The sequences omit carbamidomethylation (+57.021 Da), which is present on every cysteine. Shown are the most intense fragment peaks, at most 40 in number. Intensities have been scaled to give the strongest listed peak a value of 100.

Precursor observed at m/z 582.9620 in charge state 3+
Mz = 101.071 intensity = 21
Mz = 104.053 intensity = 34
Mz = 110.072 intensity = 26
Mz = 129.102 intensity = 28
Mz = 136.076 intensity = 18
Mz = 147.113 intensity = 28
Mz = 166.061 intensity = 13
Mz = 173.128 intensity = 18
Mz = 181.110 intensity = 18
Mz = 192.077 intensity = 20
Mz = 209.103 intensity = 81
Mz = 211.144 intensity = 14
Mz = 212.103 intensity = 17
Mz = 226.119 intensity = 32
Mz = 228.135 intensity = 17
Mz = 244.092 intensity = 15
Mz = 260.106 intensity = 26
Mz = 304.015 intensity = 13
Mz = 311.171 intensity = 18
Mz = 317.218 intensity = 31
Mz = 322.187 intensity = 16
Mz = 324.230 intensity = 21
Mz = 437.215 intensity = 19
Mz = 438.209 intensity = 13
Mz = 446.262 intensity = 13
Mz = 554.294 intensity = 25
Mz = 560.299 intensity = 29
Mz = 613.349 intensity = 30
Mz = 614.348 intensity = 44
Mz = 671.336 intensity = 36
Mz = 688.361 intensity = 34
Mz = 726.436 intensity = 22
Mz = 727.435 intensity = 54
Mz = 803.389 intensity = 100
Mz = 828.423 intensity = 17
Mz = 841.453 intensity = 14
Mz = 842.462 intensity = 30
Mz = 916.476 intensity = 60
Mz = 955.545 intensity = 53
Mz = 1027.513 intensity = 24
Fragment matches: 803.389 is y7+, 916.476 is y8+, 671.336 is y6-NH3+, 104.053 is Imm-M, 688.361 is y6+, 226.119 is b3-H2O+, 317.218 is y3+, 560.299 is y5+, 147.113 is y1+, 129.102 is y1-H2O+, 554.294 is b6-H2O+, 1027.513 is y9-NH3+, 101.071 is Imm-Q, 446.262 is y4+
Interpretation: GSVQTVMQLDQNEGLK
Certainty: 0.90
Alternatives: nothing close
Mods: none
Elemental formula: C72H123N21O27S
Theoretical neutral mass: 1745.8618 Da
Error: +1.4 ppm
Matched intensity: 43%
Cleavages seen: 7 of 15
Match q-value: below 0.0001
Order taken from the database: G1-Q8, G14-L15
Probably mixed in: AHLDLPPFPR (2+), giving 209.103 is b2+, 322.187 is b3+, 437.215 is b4+, 613.349 is y5+, 841.453 is y7+

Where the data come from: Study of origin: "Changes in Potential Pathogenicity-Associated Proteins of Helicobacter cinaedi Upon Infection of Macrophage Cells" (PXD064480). Material from Helicobacter cinaedi CCUG 18818 = ATCC BAA-847 was analysed. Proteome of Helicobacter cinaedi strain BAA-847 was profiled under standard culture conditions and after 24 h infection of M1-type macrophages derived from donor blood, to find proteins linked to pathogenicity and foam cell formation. Sample details: strain: ATCC BAA-847. Digested with trypsin. Source instrument: Q Exactive HF.